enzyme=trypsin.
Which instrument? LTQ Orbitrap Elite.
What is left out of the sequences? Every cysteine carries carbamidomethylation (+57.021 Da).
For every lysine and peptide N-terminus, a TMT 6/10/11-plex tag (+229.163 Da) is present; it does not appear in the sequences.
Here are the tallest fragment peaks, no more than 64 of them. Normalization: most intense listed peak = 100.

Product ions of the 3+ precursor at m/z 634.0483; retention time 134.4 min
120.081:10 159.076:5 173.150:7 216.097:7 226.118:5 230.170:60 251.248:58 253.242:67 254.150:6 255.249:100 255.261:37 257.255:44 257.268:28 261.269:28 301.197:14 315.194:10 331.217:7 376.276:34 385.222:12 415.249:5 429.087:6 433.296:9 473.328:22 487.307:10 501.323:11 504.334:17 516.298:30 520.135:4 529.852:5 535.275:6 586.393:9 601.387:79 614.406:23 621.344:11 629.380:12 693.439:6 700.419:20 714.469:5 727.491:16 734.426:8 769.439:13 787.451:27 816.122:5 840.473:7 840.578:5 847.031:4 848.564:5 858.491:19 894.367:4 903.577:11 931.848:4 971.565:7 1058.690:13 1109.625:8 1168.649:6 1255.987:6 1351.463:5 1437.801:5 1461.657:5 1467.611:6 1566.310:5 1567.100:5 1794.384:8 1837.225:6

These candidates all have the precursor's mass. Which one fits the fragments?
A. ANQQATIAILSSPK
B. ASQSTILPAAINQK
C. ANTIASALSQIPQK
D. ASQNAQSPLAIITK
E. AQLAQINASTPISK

Answer: C
b and y ions matched in the spectrum: 3 for A, 3 for B, 12 for C, 2 for D and 2 for E.

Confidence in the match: firm, 99%
Ion assignments: 230.170 [intact tag], 301.197 [y3²⁺], 376.276 [y1], 415.249 [b2], 487.307 [y2-NH3], 504.334 [y2], 516.298 [b3], 601.387 [y3], 629.380 [b4], 700.419 [b5], 714.469 [y4], 769.439 [b6-H2O], 787.451 [b6], 840.473 [b7-H2O], 858.491 [b7], 971.565 [b8], 1168.649 [b10-H2O]